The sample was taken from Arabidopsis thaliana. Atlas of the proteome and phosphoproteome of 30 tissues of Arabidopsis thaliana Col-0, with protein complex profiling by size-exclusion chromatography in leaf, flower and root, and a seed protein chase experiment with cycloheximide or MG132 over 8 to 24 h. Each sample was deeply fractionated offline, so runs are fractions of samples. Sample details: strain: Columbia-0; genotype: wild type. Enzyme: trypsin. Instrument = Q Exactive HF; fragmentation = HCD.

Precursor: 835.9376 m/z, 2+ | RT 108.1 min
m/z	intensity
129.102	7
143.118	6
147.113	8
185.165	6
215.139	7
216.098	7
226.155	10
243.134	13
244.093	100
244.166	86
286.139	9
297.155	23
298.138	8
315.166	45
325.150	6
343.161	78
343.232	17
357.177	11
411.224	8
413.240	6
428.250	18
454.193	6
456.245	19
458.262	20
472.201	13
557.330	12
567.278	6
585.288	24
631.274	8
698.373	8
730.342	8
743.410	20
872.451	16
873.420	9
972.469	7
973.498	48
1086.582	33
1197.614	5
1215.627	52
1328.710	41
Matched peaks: 147.113 (y1), 244.166 (y2), 343.232 (y3), 458.262 (y4), 557.330 (y5), 743.410 (y6), 872.451 (y7), 973.498 (y8), 1086.582 (y9), 1215.627 (y10), 1328.710 (y11), 244.093 (b3), 343.161 (b4), 456.245 (b5), 585.288 (b6), 698.373 (b7), 129.102 (y1-H2O), 226.155 (y2-H2O), 1197.614 (y10-H2O), 325.150 (b4-H2O), 567.278 (b6-H2O), 216.098 (a3), 315.166 (a4), 428.250 (a5), 215.139 (internal IT), 243.134 (internal IE), 286.139 (internal DAV), 411.224 (internal VDVP), 413.240 (internal AVIE)
Best candidate: GDAVIEITEWVDVPK - 99%
Calculated monoisotopic mass: 1669.8563 Da
Mass error: +2.6 ppm
Precursor neutral mass: 1669.861 Da
Order not shown by the fragments: G1-A3